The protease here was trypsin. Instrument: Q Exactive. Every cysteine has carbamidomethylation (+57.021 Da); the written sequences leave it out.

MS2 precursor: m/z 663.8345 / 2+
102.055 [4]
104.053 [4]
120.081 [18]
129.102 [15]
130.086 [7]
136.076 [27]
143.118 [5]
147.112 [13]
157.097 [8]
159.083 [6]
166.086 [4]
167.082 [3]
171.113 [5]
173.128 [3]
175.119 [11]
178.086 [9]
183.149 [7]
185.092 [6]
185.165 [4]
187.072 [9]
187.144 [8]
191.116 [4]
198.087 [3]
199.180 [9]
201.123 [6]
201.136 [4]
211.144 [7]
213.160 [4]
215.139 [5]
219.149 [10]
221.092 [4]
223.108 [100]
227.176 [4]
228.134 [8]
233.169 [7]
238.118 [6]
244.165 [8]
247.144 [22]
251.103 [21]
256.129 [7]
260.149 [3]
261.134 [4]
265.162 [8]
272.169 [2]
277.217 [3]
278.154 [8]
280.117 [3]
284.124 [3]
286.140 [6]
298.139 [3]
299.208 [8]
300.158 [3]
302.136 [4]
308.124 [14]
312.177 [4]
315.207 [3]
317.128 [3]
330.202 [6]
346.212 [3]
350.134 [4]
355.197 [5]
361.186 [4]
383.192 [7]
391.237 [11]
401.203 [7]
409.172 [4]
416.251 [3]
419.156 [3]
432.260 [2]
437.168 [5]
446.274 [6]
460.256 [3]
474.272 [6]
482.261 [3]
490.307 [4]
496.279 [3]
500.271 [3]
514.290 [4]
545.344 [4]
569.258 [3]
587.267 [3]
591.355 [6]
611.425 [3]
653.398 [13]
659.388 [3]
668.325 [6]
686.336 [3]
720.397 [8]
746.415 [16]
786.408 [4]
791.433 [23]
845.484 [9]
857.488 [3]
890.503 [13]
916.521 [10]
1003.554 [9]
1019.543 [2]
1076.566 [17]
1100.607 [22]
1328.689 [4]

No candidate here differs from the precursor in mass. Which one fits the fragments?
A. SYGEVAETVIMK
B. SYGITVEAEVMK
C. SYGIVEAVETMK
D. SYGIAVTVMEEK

A

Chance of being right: 0.99
Assigned peaks:
223.108	a2
136.076	imm(Y)
791.433	y7
251.103	b2
1076.566	y10
129.102	y1-H2O
308.124	b3
890.503	y8
147.112	y1
391.237	y3
278.154	y2
720.397	y6
401.203	int VAET
130.086	y1-NH3
591.355	y5
286.140	int GEV
437.168	b4
104.053	imm(M)
409.172	a4
490.307	y4
350.134	int YGE
102.055	imm(E)
302.136	int AET
300.158	int EVA
284.124	int AET-H2O
419.156	b4-H2O
1019.543	y9
Probable co-eluting peptide: IIPSAVSNVSLAR, charge 2, m/z 663.89; its peaks: y1 175.119, b2 227.176, y4 446.274, y5 545.344, y6 659.388, y7 746.415, y8 845.484, y9 916.521, y10 1003.554, y11 1100.607